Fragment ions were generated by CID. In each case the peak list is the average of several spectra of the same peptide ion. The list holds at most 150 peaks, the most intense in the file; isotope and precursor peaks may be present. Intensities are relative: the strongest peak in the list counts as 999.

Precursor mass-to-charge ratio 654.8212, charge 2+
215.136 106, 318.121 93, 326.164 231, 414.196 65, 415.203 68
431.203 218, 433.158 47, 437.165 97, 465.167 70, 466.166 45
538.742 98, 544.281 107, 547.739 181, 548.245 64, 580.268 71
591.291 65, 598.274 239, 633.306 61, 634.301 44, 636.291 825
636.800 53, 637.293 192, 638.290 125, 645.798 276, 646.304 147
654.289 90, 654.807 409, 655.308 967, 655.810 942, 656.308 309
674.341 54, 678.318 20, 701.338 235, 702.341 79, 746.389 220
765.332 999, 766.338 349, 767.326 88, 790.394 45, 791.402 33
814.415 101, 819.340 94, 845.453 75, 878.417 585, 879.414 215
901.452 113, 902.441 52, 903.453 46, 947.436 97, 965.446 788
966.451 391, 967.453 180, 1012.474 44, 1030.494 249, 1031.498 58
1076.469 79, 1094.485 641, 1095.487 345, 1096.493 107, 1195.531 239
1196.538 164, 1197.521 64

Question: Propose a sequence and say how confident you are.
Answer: ITESLEGM(ox)EGVK
Posterior probability: 99%

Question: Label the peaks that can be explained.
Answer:
215.136  b2
318.121  internal TES
326.164  b3-H2O
431.203  b4
538.742  y10-H2O²⁺
598.274  y11²⁺
636.291  y6
637.293  y6+i
638.290  y6+2i
645.798  parent-H2O²⁺
646.304  parent-H2O²⁺+i
654.807  parent²⁺
701.338  y7-CH4SO
702.341  y7-CH4SO+i
765.332  y7
766.338  y7+i
814.415  y8-CH4SO
878.417  y8
879.414  y8+i
901.452  y9-CH4SO
902.441  y9-CH4SO+i
903.453  y9-CH4SO+2i
947.436  y9-H2O
965.446  y9
966.451  y9+i
967.453  y9+2i
1030.494  y10-CH4SO
1031.498  y10-CH4SO+i
1076.469  y10-H2O
1094.485  y10
1095.487  y10+i
1096.493  y10+2i
1195.531  y11
1196.538  y11+i

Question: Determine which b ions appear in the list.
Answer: b2 and b4.

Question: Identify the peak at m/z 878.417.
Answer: The peak at m/z 878.417 comes from y8, that is, the last 8 residues (LEGMEGVK), charge 1+.